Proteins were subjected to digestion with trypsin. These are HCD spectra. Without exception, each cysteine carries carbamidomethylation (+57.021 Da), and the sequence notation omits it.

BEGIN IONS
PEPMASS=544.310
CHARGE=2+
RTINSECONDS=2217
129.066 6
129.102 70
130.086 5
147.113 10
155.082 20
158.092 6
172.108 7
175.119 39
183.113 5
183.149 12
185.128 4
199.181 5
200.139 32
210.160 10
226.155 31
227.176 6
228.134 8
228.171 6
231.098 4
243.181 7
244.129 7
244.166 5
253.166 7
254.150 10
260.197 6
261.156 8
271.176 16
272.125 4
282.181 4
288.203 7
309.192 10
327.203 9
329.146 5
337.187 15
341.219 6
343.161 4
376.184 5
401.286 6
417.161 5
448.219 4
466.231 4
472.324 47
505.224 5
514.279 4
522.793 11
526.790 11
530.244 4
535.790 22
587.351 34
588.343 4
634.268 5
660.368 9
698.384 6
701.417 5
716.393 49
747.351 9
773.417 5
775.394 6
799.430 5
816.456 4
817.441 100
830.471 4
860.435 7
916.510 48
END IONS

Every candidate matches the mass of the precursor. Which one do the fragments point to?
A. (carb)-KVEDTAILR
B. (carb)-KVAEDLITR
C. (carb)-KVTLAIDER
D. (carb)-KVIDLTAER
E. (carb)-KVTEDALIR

The answer is E. How many b and y ions does each candidate match? 8 for A, 5 for B, 6 for C, 5 for D and 10 for E.

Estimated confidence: 99%
Marked peaks: {"158.09": "y1-NH3", "172.11": "b1", "175.12": "y1", "185.13": "internal-AL", "199.18": "internal-LI-CO", "227.18": "internal-LI", "231.10": "internal-TE", "243.18": "a2", "253.17": "b2-H2O", "254.15": "b2-NH3", "271.18": "b2", "288.20": "y2", "401.29": "y3", "417.16": "internal-TEDA", "472.32": "y4", "535.79": "p-NH3(2+)", "587.35": "y5", "698.38": "y6-H2O", "716.39": "y6", "799.43": "y7-H2O", "817.44": "y7", "916.51": "y8"}